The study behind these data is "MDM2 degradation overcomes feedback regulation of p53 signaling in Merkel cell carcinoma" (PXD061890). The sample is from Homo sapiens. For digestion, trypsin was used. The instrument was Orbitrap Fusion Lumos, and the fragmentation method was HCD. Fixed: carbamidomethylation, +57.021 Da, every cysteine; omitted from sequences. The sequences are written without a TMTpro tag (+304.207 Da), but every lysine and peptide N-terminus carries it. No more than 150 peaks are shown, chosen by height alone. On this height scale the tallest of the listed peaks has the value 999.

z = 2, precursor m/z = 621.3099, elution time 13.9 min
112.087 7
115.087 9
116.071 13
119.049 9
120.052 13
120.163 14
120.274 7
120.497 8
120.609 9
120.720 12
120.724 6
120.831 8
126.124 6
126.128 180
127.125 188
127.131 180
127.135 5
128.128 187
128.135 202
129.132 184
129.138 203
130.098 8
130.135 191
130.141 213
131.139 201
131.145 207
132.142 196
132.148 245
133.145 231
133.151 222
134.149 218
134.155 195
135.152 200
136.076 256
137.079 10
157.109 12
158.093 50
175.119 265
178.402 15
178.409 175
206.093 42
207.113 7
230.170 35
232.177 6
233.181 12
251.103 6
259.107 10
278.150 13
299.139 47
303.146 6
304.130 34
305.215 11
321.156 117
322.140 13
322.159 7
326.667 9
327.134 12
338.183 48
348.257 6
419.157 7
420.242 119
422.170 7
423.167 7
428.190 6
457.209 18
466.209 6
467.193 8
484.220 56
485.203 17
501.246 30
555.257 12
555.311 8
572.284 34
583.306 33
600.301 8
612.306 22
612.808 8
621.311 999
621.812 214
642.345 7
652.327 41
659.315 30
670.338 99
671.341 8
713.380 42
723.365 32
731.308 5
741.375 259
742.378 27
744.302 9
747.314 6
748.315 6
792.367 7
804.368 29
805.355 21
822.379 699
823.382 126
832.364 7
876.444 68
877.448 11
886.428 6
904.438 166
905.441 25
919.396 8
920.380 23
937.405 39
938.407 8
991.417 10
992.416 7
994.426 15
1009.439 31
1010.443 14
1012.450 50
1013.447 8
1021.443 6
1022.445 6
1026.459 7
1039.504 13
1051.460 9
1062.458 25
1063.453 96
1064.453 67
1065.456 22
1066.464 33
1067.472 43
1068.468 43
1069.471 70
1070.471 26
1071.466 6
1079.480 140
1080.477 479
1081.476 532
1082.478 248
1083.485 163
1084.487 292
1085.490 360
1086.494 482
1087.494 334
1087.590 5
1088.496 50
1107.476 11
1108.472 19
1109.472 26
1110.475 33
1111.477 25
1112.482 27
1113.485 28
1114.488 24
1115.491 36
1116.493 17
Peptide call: DYSAYYR [99%]
Molecular formula: C51[13C]7H81N11[15N]2O17; Precursor error: +0.3 ppm; Bond coverage: 6 of 6; Source protein: Keratin, type I cytoskeletal 20 (KRT20, P35900); Taxon: Homo sapiens; Order not fixed by the main ion series: none
Identified fragments:
y1: 175.119
y2: 338.183
y3: 501.246
y4: 572.284
y5: 659.315
y6: 822.379
b1: 420.242
b2: 583.306
b3: 670.338
b4: 741.375
b5: 904.438
y1-H2O: 157.109
y1-NH3: 158.093
y2-NH3: 321.156
y3-NH3: 484.220
y4-NH3: 555.257
y6-H2O: 804.368
y6-NH3: 805.355
b3-H2O: 652.327
b4-H2O: 723.365
b5-H2O: 886.428
a2: 555.311
a3: 642.345
a4: 713.380
a5: 876.444
precursor-H2O^2: 612.306
precursor^2: 621.311
internal YSA-H2O: 304.130
internal YSA: 322.140
internal YSAY: 485.203
imm. R-NH3: 112.087
imm. Y: 136.076
tag ion: 305.215
reporter ion: 126.124
reporter ion: 126.128
reporter ion: 127.125
reporter ion: 127.131
reporter ion: 127.135
reporter ion: 128.128
reporter ion: 128.135
reporter ion: 129.132
reporter ion: 129.138
reporter ion: 130.135
reporter ion: 130.141
reporter ion: 131.139
reporter ion: 131.145
reporter ion: 132.142
reporter ion: 132.148
reporter ion: 133.145
reporter ion: 133.151
reporter ion: 134.149
reporter ion: 134.155
reporter ion: 135.152
imm. Y+i: 137.079
y2-NH3+i: 322.159
precursor-H2O^2+i: 612.808
precursor^2+i: 621.812
b3+i: 671.341
b4+i: 742.378
y6+i: 823.382
a5+i: 877.448
b5+i: 905.441